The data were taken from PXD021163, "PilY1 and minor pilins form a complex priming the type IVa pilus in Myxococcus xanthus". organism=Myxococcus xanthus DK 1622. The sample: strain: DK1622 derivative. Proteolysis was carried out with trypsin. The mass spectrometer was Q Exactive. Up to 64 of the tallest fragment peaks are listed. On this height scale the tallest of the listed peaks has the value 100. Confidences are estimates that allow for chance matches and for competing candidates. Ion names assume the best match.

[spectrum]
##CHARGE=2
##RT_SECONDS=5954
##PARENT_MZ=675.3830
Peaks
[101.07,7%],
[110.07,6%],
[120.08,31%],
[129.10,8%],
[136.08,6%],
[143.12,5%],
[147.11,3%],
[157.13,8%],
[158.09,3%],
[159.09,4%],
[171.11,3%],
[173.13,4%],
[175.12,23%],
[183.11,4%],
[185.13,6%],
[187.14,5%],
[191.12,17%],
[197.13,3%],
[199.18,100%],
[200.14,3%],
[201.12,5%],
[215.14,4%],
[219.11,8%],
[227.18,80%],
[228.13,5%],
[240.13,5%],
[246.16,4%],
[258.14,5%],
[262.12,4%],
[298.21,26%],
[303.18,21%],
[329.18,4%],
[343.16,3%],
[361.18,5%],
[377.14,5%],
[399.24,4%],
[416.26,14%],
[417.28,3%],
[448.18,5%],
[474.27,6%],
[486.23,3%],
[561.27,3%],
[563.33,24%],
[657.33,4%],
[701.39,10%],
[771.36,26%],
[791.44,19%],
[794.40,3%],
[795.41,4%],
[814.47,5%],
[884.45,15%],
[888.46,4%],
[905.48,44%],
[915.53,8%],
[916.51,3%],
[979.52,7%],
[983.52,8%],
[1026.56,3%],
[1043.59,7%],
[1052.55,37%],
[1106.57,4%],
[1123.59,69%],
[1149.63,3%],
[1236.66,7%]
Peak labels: imm(F) 120.08, int IG-CO 143.12, int LA-CO 157.13, y1-NH3 158.09, int IG 171.11, y1 175.12, int LA 185.13, int AF-CO 191.12, a2 199.18, int AF 219.11, b2 227.18, y2 246.16, int FN 262.12, b3 298.21, y3 303.18, int NDL 343.16, int FND 377.14, y4-NH3 399.24, y4 416.26, int AFND 448.18, y5 563.33, b6-NH3 657.33, y7 791.44, y8-NH3 888.46, y8 905.48, y9 1052.55, y10-NH3 1106.57, y10 1123.59
Proposed peptides:
1. LLAFNDLFIGAR, 99%
PTMs: none; Monoisotopic mass: 1348.7503 Da; Mass error: +0.8 ppm; Intensity explained: 74%; Species: Myxococcus xanthus; Precursor neutral mass: 1348.751 Da; Order not fixed by the main ion series: D6-L7
Probably co-isolated: RAEEIGDIVQTINLIADR (3+, m/z 676.04): y3 361.18, y4 474.27, b4 486.23, y6 701.39, b7 771.36, y7 814.47, b8 884.45, y8 915.53, b9 983.52